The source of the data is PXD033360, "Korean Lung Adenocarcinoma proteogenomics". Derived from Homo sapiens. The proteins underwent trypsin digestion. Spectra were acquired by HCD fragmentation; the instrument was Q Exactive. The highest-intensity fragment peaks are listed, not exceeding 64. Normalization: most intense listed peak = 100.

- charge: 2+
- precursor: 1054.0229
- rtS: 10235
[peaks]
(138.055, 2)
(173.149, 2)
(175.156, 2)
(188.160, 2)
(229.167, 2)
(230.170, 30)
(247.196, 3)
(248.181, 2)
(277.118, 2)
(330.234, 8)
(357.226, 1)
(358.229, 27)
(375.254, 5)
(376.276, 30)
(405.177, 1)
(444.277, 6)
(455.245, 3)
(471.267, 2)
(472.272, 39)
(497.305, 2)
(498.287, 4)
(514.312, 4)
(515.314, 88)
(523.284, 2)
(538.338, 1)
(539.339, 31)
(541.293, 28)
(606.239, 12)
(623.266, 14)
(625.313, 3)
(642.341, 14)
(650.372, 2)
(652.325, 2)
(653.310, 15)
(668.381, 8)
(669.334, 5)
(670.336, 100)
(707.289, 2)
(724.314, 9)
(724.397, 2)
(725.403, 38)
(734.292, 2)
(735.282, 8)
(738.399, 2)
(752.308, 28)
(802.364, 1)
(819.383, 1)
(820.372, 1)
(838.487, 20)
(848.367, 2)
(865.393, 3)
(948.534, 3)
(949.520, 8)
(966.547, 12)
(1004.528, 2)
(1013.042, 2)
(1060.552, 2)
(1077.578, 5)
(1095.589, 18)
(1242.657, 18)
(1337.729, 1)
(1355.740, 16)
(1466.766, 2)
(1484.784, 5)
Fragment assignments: cleaved tag 230.17 | internal-FE 277.12 | a1 330.23 | b1 358.23 | y1 376.28 | internal-FEQ 405.18 | a2 444.28 | b2-NH3 455.25 | b2 472.27 | y2 539.34 | b3-NH3 606.24 | b3 623.27 | y3-H2O 650.37 | y3 668.38 | a4 724.31 | y4 725.40 | b4-H2O 734.29 | b4-NH3 735.28 | b4 752.31 | y5 838.49 | b5-NH3 848.37 | b5 865.39 | y6-H2O 948.53 | y6-NH3 949.52 | y6 966.55 | y7-H2O 1077.58 | y7 1095.59 | y8 1242.66 | y9-H2O 1337.73 | y9 1355.74 | y10-H2O 1466.77 | y10 1484.78
Peptide: [TMT6plex]-QNC[Trioxidation]ELFEQLGEYK[TMT6plex]
Probability: 90%
Other candidates: none
Formula: C86[13C]8H145N19[15N]2O31S
Calculated monoisotopic mass: 2106.0345 Da
Precursor mass error: -1.6 ppm
Intensity explained: 57%
Bond coverage: 12 of 12
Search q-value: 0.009
Protein match: Albumin (ALB, P02768)
Residues: 414-426
Protein's organism: Homo sapiens
Neutral mass: 2106.031 Da
Stretches of unproven order: none